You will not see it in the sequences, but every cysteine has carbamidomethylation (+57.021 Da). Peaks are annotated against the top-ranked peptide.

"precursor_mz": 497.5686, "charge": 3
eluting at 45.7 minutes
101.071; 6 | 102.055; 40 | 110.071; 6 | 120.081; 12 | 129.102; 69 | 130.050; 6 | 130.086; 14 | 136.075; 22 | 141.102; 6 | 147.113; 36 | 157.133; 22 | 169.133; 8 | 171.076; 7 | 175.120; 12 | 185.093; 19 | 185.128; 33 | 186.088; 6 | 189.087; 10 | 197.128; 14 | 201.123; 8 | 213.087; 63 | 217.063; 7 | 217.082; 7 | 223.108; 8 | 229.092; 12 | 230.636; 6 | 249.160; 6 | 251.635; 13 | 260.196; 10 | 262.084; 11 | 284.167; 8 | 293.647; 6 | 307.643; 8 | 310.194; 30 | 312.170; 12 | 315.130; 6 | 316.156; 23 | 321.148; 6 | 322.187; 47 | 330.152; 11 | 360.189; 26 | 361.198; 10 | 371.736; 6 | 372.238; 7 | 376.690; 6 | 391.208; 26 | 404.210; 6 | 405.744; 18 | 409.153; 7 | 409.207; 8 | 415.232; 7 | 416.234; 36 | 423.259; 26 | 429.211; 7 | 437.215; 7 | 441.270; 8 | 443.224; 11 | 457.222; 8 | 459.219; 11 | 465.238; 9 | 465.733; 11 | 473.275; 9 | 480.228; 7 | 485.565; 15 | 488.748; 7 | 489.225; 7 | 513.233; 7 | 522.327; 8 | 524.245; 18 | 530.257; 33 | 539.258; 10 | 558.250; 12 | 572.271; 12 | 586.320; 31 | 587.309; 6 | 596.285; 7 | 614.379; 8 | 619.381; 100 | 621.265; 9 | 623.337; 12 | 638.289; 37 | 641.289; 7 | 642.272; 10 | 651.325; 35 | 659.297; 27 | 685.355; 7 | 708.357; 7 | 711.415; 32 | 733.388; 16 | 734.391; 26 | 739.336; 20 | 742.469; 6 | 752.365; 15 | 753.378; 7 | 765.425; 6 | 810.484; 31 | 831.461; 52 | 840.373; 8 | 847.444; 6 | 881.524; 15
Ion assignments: 175.120 = y1, 322.187 = y2, 437.215 = y3, 524.245 = y4, 638.289 = y5, 739.336 = y6, 391.208 = b3, 651.325 = b5, 752.365 = b6, 376.690 = b6(2+), 621.265 = y5-NH3, 120.081 = imm(F), 136.075 = imm(Y)
Best match: YRAPYTTNSDFR
Confidence: probable, 90%
Other possibilities: none close
Calculated mass: 1489.6950 Da | Precursor mass error: -7.4 ppm | Measured neutral mass: 1489.684 Da | Residues whose order the peaks leave open: Y1-A3, P4-Y5
Probably co-isolated: TDKNAEPDPVYIK/3 at m/z 497.26, with 147.113 = y1, 217.082 = b2, 260.196 = y2, 423.259 = y3, 459.219 = b4, 522.327 = y4, 530.257 = b5, 619.381 = y5, 659.297 = b6, 831.461 = y7

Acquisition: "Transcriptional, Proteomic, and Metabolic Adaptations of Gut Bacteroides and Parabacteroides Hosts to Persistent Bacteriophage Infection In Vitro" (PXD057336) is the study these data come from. The protein sample was treated with trypsin for digestion. Acquisition: HCD on Orbitrap Exploris 480.